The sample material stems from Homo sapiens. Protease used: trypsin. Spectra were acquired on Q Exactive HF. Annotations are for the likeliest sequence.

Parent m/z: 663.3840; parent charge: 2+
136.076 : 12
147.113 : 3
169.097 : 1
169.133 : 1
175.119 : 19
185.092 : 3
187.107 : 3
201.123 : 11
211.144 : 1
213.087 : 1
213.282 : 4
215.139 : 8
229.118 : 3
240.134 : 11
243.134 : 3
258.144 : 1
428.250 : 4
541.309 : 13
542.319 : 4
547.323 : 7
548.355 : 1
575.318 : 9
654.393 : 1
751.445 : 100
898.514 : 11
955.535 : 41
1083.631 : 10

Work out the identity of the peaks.
175.119 -> y1 | 541.309 -> y5 | 654.393 -> y6 | 751.445 -> y7 | 898.514 -> y8 | 955.535 -> y9 | 1083.631 -> y10 | 542.319 -> y10^2+ | 243.134 -> b2 | 428.250 -> b4 | 575.318 -> b5 | 215.139 -> a2 | 547.323 -> a5 | 169.097 -> int(PA) | 211.144 -> int(PL) | 258.144 -> int(Q(+0.98)K)

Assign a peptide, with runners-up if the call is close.
LQ(+0.98)KGFPLPTPAR
Estimated probability: 0.98
Next best: -

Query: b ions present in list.
b2, b4 and b5.

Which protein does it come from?
Bactericidal permeability-increasing protein (BPI, P17213), residues 452 to 463.

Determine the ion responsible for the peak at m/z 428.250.
The peak at m/z 428.250 is b4: the first 4 residues (LQKG), charge 1+.

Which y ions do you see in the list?
y1, y5, y6, y7, y8, y9 and y10.